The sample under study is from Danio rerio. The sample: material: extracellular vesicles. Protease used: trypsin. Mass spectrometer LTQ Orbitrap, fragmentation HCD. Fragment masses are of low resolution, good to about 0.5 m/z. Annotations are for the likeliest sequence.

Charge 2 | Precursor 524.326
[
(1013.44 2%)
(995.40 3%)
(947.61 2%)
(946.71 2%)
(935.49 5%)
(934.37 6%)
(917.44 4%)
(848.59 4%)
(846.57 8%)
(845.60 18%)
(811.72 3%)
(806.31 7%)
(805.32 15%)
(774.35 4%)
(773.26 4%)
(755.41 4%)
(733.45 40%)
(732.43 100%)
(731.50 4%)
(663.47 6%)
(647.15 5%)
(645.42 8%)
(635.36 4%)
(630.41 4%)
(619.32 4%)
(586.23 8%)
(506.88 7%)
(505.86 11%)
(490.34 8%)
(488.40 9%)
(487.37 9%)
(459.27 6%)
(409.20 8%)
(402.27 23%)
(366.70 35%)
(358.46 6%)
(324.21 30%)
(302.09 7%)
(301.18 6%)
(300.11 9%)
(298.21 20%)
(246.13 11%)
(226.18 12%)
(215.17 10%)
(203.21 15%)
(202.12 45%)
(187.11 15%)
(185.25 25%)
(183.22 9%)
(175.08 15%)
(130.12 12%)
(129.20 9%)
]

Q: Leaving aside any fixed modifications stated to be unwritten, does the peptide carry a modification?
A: No.

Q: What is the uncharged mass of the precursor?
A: It is 1046.637 Da, since (m/z − 1.00728) × 2 gives that value.

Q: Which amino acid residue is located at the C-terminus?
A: It is lysine (K).

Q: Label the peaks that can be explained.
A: 246.13: y2, 409.20: y3, 635.36: y5, 732.43: y6, 366.70: y6^2, 845.60: y7, 946.71: y8, 130.12: y1-17, 298.21: b3-18, 175.08: a2, 733.45: y6 iso1, 846.57: y7 iso1

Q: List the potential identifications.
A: TTIPIIYVK
Confidence: 0.99

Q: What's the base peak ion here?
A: m/z 732.43 is identified as y6, representing the last 6 residues (PIIYVK), charge 1+.

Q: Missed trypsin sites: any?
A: Zero.

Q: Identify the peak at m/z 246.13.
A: m/z 246.13 is identified as y2, representing the last 2 residues (VK), charge 1+.